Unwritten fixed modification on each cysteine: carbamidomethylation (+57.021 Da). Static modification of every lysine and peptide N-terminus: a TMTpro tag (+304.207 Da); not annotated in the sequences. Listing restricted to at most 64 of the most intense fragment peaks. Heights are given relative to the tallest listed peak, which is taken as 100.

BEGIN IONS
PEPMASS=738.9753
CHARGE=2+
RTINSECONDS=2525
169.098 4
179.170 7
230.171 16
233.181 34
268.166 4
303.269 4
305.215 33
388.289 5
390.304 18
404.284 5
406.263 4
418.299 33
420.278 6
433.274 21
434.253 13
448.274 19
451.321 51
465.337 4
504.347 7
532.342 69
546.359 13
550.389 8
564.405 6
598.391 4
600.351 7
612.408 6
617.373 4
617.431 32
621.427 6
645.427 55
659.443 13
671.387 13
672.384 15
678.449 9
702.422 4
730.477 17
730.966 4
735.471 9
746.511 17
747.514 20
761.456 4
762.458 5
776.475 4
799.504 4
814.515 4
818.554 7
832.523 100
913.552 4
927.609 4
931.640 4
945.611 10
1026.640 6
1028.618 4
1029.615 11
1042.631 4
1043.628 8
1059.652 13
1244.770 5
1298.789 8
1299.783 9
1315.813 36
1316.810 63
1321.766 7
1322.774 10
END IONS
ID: LNLPGGGLK (99%)
Chemical formula: C55[13C]14H119N13[15N]4O17; Bonds covered: 8 of 8; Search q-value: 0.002; Source protein: Rho guanine nucleotide exchange factor 18 (ARHGEF18, Q6ZSZ5); Taxon: Homo sapiens; Precursor neutral mass: 1475.936 Da; Peptide ends: one end was not made by the enzyme
What each peak is: 268.166 [int LPG] | 305.215 [tag ion] | 390.304 [a1] | 418.299 [b1] | 451.321 [y1] | 504.347 [a2] | 532.342 [b2] | 564.405 [y2] | 617.431 [a3] | 621.427 [y3] | 645.427 [b3] | 678.449 [y4] | 735.471 [y5] | 799.504 [b5] | 832.523 [y6] | 913.552 [b7] | 945.611 [y7] | 1042.631 [y8-17] | 1059.652 [y8]

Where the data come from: The sample derives from Homo sapiens. Proteolytic enzyme: trypsin. Acquisition details: instrument Q Exactive HF, fragmentation HCD.